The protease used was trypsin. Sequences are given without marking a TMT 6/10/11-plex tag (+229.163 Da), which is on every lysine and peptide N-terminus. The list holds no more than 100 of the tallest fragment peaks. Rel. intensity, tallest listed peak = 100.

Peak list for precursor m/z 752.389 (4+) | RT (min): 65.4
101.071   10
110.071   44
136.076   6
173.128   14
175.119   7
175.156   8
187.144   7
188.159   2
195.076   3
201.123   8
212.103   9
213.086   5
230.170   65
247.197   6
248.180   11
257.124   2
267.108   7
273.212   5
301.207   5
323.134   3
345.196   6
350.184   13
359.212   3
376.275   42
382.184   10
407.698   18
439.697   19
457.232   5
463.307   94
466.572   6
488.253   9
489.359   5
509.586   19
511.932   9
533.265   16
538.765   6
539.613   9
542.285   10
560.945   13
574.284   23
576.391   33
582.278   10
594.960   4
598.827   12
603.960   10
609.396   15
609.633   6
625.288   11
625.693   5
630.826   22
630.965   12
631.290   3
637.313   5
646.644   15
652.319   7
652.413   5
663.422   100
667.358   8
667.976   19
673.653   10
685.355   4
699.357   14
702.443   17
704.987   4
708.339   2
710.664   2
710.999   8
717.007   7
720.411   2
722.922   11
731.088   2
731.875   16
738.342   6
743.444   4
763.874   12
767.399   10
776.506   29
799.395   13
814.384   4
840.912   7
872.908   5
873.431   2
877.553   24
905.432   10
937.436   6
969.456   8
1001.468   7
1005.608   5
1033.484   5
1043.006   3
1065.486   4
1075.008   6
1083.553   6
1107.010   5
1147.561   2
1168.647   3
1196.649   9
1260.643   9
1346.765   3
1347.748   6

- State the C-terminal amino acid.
  K, lysine.

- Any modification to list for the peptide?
  Yes, list oxidation on M1 and oxidation on M13.

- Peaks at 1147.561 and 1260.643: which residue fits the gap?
  For a gap of 113.082, the match is leucine or isoleucine (L/I), with residue mass 113.084.

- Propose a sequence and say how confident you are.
  1. M(+15.99)RDDDVVAIHEAM(+15.99)EQQTISISK (0.99)

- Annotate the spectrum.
  101.071  Q immonium
110.071  H immonium
173.128  internal-IS-CO
201.123  internal-IS
230.170  tag ion
257.124  internal-QQ
267.108  internal-HE
376.275  y1
382.184  b4²⁺
439.697  b5²⁺
463.307  y2
466.572  b10³⁺
509.586  b11³⁺
533.265  b12³⁺
538.765  b7²⁺
574.284  b8²⁺
576.391  y3
582.278  b13³⁺
625.288  b14³⁺
630.826  b9²⁺
663.422  y4
667.976  b15³⁺
699.357  b10²⁺
710.664  b16³⁺
763.874  b11²⁺
776.506  y5
799.395  b12²⁺
814.384  b5-CH4SO
872.908  b13²⁺
877.553  y6
937.436  b14²⁺
1001.468  b15²⁺
1005.608  y7
1065.486  b16²⁺
1107.010  b17-H2O²⁺
1147.561  b8
1196.649  b9-CH4SO
1260.643  b9